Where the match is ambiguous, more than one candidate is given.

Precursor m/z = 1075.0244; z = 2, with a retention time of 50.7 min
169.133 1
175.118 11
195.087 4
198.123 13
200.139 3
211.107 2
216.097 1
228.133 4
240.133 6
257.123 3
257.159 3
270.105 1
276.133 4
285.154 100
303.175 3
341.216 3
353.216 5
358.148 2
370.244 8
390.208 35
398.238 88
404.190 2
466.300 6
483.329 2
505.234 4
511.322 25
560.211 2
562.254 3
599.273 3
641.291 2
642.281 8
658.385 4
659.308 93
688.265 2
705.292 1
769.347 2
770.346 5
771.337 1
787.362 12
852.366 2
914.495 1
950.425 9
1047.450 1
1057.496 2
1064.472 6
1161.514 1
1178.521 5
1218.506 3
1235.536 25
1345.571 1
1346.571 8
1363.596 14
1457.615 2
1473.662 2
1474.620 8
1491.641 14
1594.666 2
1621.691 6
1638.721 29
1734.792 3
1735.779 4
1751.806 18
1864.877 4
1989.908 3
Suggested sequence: (+57.02)-INIIFQQGNNYQPGDSQR (70%) or anything else (30%)
Matched peaks:
169.133 1 none
175.118 11 y1
195.087 4 none
198.123 13 none
200.139 3 internal-NI-CO
211.107 2 none
216.097 1 internal-SQ
228.133 4 internal-NI
240.133 6 none
257.123 3 internal-QQ
257.159 3 a2
270.105 1 internal-PGD
276.133 4 internal-FQ
285.154 100 b2
303.175 3 y2
341.216 3 internal-NII
353.216 5 none
358.148 2 none
370.244 8 a3
390.208 35 y3
398.238 88 b3
404.190 2 internal-FQQ
466.300 6 none
483.329 2 a4
505.234 4 y4
511.322 25 b4
560.211 2 none
562.254 3 y5
599.273 3 none
641.291 2 y6-H2O
642.281 8 y6-NH3
658.385 4 b5
659.308 93 y6
688.265 2 none
705.292 1 none
769.347 2 y7-H2O
770.346 5 y7-NH3
771.337 1 none
787.362 12 y7
852.366 2 none
914.495 1 b7
950.425 9 y8
1047.450 1 y9-NH3
1057.496 2 none
1064.472 6 y9
1161.514 1 none
1178.521 5 y10
1218.506 3 y11-NH3
1235.536 25 y11
1345.571 1 y12-H2O
1346.571 8 y12-NH3
1363.596 14 y12
1457.615 2 none
1473.662 2 y13-H2O
1474.620 8 y13-NH3
1491.641 14 y13
1594.666 2 none
1621.691 6 y14-NH3
1638.721 29 y14
1734.792 3 y15-NH3
1735.779 4 none
1751.806 18 y15
1864.877 4 y16
1989.908 3 none

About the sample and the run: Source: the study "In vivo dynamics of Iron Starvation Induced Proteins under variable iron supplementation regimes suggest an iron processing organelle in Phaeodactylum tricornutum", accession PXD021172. Species sampled: Phaeodactylum tricornutum. Experimental condition: material: cells. Enzyme used for proteolysis: trypsin. The experiment used Q Exactive Plus as its mass spectrometer.